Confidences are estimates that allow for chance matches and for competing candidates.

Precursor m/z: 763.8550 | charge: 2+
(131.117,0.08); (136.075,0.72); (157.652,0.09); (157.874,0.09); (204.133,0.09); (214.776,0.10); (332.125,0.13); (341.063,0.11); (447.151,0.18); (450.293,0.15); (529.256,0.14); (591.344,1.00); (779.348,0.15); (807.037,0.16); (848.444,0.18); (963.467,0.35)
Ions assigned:
* 591.34 = y5
* 136.08 = Y immonium
* 963.47 = y9
* 848.44 = y8
* 447.15 = b4-H2O
* 332.13 = b3-H2O
Call: EGYDVDAADPLFSK (0.60); else other (0.40)
Precursor neutral mass: 1525.695 Da

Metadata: The sample under study is from Paramecium tetraurelia. Digestion protease: trypsin. Instrument of acquisition: timsTOF Pro 2.